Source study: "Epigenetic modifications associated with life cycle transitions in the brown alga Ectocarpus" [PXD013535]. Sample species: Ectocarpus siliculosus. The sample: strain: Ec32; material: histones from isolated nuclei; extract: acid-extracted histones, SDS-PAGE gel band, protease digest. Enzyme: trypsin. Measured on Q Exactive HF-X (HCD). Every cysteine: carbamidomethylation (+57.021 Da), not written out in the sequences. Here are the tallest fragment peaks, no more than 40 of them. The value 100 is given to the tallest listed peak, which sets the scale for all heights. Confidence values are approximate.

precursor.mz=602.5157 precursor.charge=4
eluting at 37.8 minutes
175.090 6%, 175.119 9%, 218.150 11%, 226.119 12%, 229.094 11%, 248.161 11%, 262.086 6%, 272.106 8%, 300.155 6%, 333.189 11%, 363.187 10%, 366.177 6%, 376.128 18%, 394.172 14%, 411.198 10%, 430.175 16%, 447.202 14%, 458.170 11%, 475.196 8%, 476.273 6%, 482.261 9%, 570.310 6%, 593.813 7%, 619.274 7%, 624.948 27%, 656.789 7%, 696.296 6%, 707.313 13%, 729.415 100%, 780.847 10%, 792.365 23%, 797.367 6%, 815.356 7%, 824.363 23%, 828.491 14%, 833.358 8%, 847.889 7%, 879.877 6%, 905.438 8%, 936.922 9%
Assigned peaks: 175.119 is y1, 333.189 is y3, 696.296 is y6, 833.358 is y7, 656.789 is y11++, 707.313 is y12++, 780.847 is y13++, 824.363 is y14++, 936.922 is y16++, 624.948 is y16+++, 792.365 is y14-CH4SO++, 879.877 is y15-NH3++, 272.106 is b3-H2O, 430.175 is b5-H2O
Assignment: GTMASSPQSFTLDNHHTM[Oxidation]DTGR [0.90]
Mods: oxidation on M18
Precursor error: +0.3 ppm
Backbone bonds with an ion: 9 of 21
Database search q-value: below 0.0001
Protein's organism: Ectocarpus siliculosus
Measured neutral mass: 2406.034 Da